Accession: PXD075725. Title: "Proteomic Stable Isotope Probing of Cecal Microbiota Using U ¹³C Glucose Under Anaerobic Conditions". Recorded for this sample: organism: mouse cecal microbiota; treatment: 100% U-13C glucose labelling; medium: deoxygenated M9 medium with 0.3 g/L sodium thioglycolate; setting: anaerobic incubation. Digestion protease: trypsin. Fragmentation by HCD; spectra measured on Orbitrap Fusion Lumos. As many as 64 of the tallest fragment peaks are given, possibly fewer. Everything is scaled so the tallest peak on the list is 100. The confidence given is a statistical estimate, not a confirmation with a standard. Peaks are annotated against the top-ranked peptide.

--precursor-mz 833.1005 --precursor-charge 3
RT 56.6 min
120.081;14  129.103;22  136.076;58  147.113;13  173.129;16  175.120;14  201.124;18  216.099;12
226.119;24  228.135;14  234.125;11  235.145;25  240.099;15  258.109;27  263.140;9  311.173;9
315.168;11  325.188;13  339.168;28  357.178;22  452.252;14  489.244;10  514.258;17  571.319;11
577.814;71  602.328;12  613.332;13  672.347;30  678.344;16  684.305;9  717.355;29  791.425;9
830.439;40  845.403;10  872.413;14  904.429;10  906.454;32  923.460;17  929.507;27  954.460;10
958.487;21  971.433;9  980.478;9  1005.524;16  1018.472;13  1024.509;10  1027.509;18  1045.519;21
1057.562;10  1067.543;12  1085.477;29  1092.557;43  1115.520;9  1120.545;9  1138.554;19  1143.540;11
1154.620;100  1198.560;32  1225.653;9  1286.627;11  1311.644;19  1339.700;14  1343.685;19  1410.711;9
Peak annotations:
mz,ion
175.120,y1
489.244,y4
602.328,y5
717.355,y6
830.439,y7
929.507,y8
1057.562,y9
1154.620,y10
577.814,y10²⁺
1225.653,y11
613.332,y11²⁺
1339.700,y12
216.099,b2
315.168,b6²⁺
845.403,b8
958.487,b9
1045.519,b10
1343.685,b13
672.347,b13²⁺
1027.509,b10-H2O
514.258,b10-H2O²⁺
173.129,int(IS-CO)
201.124,int(IS)
226.119,int(PQ)
228.135,int(IN)
325.188,int(PQV)
357.178,int(DLQ)
Putative IDs:
* TNGIKDSEISINAPQVIDLQADR (99%)
Monoisotopic mass: 2496.2820 Da; Mass error: -0.9 ppm; Share of listed intensity explained: 49%; Backbone bonds with an ion: 15 of 22; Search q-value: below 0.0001; Order taken from the database: T1-N2, G3-D6, S7-E8, Q20-D22